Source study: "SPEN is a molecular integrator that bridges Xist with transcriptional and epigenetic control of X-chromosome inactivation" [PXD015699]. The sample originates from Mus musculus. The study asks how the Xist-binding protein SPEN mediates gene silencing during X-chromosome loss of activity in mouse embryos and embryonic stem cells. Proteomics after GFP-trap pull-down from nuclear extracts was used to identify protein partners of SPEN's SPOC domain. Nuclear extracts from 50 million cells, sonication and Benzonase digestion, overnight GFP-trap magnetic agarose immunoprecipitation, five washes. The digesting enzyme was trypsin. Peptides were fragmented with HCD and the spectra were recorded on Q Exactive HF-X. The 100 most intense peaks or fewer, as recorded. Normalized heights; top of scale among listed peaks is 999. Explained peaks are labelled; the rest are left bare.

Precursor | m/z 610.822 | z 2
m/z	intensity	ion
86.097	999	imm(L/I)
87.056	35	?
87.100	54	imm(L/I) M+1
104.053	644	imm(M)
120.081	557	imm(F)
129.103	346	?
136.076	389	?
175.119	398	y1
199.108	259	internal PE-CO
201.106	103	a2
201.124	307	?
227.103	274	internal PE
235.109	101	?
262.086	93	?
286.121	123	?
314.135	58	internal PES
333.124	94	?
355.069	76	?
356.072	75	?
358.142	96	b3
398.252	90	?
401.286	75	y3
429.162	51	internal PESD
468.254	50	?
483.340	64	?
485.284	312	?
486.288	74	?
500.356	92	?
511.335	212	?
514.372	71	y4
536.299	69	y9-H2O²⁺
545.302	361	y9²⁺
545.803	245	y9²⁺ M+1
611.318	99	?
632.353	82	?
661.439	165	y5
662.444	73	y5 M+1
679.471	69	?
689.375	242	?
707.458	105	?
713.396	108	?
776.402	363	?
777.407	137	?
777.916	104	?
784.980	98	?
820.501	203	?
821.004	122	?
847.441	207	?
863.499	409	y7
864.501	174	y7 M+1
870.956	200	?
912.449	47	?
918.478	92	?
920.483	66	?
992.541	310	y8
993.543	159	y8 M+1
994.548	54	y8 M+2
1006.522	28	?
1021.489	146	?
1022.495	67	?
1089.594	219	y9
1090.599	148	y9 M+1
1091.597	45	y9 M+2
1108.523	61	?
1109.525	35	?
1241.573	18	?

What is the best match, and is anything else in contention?
MPESDFLIIR
Chance of being right: 99%

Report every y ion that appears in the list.
y1, y3, y4, y5, y7, y8 and y9.

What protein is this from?
Transcription initiation factor TFIID subunit 1 (Taf1, Q80UV9), residues 778 to 787.

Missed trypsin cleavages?
No.